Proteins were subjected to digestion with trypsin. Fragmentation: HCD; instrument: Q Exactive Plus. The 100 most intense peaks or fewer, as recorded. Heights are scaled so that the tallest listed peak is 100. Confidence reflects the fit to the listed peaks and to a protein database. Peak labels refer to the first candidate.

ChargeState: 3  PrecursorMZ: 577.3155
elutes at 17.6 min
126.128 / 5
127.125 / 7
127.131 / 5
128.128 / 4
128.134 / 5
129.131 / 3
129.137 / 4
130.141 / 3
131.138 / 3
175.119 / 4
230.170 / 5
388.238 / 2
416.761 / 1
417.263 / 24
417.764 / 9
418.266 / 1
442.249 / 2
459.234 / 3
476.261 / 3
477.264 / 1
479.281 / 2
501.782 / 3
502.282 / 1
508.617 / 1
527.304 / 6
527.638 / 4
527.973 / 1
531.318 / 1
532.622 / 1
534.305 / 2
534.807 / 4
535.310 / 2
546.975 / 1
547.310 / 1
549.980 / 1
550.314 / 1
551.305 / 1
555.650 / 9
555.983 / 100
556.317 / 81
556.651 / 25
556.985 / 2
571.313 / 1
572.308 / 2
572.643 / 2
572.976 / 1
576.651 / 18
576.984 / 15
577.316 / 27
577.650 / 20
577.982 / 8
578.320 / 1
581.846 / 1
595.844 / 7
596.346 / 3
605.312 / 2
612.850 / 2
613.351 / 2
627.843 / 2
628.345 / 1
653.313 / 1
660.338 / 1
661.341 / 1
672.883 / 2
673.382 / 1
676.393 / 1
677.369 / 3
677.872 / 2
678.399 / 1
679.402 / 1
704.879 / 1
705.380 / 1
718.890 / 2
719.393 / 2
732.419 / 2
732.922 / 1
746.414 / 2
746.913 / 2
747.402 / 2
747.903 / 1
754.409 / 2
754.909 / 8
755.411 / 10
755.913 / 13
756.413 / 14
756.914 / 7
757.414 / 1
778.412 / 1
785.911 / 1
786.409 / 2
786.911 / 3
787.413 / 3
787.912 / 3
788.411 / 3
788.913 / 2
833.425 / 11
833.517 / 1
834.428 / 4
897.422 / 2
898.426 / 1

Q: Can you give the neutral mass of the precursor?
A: The m/z less the proton mass (1.00728), all multiplied by 3, is 1728.925 Da.

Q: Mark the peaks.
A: 175.119 y1 +R, 476.261 y4 +PGF, 833.517 y5 +K[TMT6plex], 417.263 y5 2+, 531.318 y7 2+ +LD, 612.850 y8 2+ +Y, 677.369 y9 2+ +E, 897.422 b5, 627.843 b6 2+ +K[TMT6plex], 704.879 b8 2+ +PG, 778.412 b9 2+ +F, 459.234 y4-NH3, 442.249 b2-CH4SO, 605.312 b3-CH4SO, 833.425 b5-CH4SO, 555.983 prec-CH4SO 3+, 571.313 prec-H2O 3+, 577.316 prec 3+, 230.170 intact tag, 126.128 reporter ion, 127.125 reporter ion, 127.131 reporter ion, 128.128 reporter ion, 128.134 reporter ion, 129.131 reporter ion, 129.137 reporter ion, 130.141 reporter ion, 131.138 reporter ion, 417.764 y5 2+ isotope, 418.266 y5 2+ 2nd isotope, 477.264 y4 isotope, 556.317 prec-CH4SO 3+ isotope, 556.651 prec-CH4SO 3+ 2nd isotope, 556.985 prec-CH4SO 3+ 3rd isotope, 577.650 prec 3+ isotope, 577.982 prec 3+ 2nd isotope, 578.320 prec 3+ 3rd isotope, 613.351 y8 2+ isotope, 628.345 b6 2+ isotope, 677.872 y9 2+ isotope, 705.380 b8 2+ isotope, 834.428 b5-CH4SO isotope, 898.426 b5 isotope

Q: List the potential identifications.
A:
1. [TMT6plex]-M[Oxidation]EYLDK[TMT6plex]PGFR | confident

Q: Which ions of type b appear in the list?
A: b5, b6, b8 and b9.

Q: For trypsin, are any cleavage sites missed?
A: Count: 0.

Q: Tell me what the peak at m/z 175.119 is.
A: The peak at m/z 175.119 belongs to y1, i.e. the last residue (R), charge 1+.

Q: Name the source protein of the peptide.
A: Putative nucleosome assembly protein (CTHT_0028090, G0S7G8, Chaetomium thermophilum), residues 214 to 223.